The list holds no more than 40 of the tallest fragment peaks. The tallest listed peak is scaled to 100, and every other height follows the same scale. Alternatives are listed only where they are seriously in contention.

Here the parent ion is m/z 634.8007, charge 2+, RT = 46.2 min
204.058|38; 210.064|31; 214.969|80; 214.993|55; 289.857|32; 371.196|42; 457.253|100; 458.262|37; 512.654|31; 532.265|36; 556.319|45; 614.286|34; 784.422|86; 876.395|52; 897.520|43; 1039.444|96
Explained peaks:
ion	m/z
y4	614.286
y6	876.395
y7	1039.444
Call: TKYFDEYFR - 0.90
Modified residues: none
Precursor error: -0.4 ppm
Bonds covered: 3 of 8
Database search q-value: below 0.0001
Protein's organism: Mycobacterium tuberculosis
Precursor neutral mass: 1267.587 Da
Apparently also in the isolation window: LEQLDLVPANR (2+, m/z 634.35): b3 371.196, y4 457.253, y5 556.319, y8 897.520

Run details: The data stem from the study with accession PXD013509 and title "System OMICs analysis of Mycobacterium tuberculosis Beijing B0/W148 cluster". Species of origin: Mycobacterium tuberculosis. Conditions of this sample: material: cells; medium: Middlebrook 7H9 with OADC; extract: whole-cell lysate, in-gel trypsin digest. Proteins were digested with trypsin. Spectrometer: Q Exactive.